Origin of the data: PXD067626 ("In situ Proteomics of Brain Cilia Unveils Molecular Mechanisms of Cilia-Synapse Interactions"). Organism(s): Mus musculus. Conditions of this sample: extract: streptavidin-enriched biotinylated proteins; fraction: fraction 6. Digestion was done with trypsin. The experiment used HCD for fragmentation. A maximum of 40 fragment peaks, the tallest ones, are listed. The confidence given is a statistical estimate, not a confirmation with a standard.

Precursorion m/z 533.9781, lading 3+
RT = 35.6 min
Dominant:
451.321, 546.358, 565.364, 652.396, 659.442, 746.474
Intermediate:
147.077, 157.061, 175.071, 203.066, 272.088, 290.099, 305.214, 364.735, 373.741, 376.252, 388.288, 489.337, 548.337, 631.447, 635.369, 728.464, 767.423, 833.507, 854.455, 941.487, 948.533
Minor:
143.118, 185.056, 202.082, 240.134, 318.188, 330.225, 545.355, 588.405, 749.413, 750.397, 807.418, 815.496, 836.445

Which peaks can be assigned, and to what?
y1 (451.321) | y2 (565.364) | y3 (652.396) | y4 (767.423) | y5 (854.455) | y6 (941.487) | b1 (376.252) | b2 (489.337) | b3 (546.358) | b4 (659.442) | b5 (746.474) | b6 (833.507) | b7 (948.533) | y2-NH3 (548.337) | y3-NH3 (635.369) | y3-NH3++ (318.188) | y4-H2O (749.413) | y4-NH3 (750.397) | y5-H2O (836.445) | b5-H2O (728.464) | b6-H2O (815.496) | a4 (631.447) | internal-SS-CO (147.077) | internal-SS-H2O (157.061) | internal-SS (175.071) | internal-SD-H2O (185.056) | internal-SN (202.082) | internal-SD (203.066) | internal-SSD-H2O (272.088) | internal-SSD (290.099) | whole tag (305.214)

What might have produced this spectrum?
#1 [+304.2071]-ALGISSDSNK[+304.2071] (prob. 0.99)